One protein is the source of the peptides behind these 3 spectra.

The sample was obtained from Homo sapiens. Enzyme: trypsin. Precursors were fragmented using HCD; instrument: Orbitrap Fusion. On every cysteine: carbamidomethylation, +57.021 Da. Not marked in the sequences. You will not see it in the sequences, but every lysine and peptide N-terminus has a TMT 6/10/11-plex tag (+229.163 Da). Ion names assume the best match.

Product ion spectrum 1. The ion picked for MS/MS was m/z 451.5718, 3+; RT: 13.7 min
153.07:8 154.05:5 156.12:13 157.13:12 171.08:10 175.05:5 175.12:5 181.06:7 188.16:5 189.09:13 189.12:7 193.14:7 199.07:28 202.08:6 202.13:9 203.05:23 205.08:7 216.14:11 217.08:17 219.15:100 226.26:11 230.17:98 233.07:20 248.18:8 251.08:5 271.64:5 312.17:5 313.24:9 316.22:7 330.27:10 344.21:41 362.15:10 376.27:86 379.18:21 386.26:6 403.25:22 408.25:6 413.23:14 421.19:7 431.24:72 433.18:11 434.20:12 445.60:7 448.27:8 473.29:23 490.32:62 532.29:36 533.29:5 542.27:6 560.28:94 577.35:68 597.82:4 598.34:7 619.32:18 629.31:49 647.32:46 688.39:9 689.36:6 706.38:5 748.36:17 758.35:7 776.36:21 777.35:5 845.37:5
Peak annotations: 376.27 = y1 +K; 490.32 = y2 +N; 577.35 = y3 +S; 344.21 = b1 +N; 431.24 = b2 +S; 560.28 = b3 +E; 647.32 = b4 +S; 776.36 = b5 +E; 473.29 = y2-NH3; 688.39 = y4-H2O; 689.36 = y4-NH3; 413.23 = b2-H2O; 542.27 = b3-H2O; 629.31 = b4-H2O; 758.35 = b5-H2O; 316.22 = a1; 403.25 = a2; 532.29 = a3; 619.32 = a4; 748.36 = a5; 189.09 = internal SE-CO; 199.07 = internal SE-H2O; 202.08 = internal SN; 217.08 = internal SE; 230.17 = tag ion
Candidate peptides:
1) NSESESNK, 99%

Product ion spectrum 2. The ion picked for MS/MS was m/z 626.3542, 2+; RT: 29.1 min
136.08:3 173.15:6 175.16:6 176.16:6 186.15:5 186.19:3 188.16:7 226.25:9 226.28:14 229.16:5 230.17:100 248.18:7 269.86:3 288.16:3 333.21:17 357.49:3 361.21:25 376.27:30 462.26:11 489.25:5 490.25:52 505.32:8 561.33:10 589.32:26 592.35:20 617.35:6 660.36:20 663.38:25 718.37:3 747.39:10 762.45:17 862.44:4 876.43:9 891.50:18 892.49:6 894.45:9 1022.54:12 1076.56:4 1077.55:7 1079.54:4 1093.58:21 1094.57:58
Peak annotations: 376.27 = y1 +K; 505.32 = y2 +E; 592.35 = y3 +S; 663.38 = y4 +A; 762.45 = y5 +V; 891.50 = y6 +E; 361.21 = b1 +M; 490.25 = b2 +E; 589.32 = b3 +V; 660.36 = b4 +A; 747.39 = b5 +S; 876.43 = b6 +E; 333.21 = a1; 462.26 = a2; 561.33 = a3; 617.35 = precursor-H2O^2; 230.17 = tag ion
Candidate peptides:
1) MEVASEK, 99%

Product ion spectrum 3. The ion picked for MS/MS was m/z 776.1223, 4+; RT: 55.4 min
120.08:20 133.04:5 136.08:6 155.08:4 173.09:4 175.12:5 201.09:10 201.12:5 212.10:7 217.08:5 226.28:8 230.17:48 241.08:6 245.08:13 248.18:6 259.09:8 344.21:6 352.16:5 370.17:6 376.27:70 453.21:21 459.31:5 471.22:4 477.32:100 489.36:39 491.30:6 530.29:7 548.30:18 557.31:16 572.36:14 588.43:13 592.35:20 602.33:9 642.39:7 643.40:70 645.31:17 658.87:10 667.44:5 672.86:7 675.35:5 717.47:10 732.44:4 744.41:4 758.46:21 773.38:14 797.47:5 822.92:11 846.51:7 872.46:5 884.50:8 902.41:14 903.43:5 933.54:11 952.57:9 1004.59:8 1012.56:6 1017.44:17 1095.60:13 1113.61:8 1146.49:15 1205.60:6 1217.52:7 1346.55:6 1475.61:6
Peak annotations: 376.27 = y1 +K; 489.36 = y2 +L; 588.43 = y3 +V; 717.47 = y4 +E; 846.51 = y5 +E; 933.54 = y6 +S; 1004.59 = y7 +A; 344.21 = b1 +N; 530.29 = b2 +W; 645.31 = b3 +D; 773.38 = b4 +Q; 902.41 = b5 +E; 1017.44 = b6 +D; 1146.49 = b7 +E; 1217.52 = b8 +A; 1346.55 = b9 +E; 1475.61 = b10 +E; 120.08 = immonium F; 230.17 = tag ion
Candidate peptides:
1) NWDQEDEAEEVGTFSMASEEVLK, 99%

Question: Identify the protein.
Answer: Nuclear pore complex protein Nup50 (NUP50, Q9UKX7).

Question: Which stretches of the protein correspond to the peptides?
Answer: NWDQEDEAEEVGTFSMASEEVLK (14-36), NSESESNK (207-214), MEVASEK (251-257).

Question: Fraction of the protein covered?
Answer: 38 of 468 residues (8%).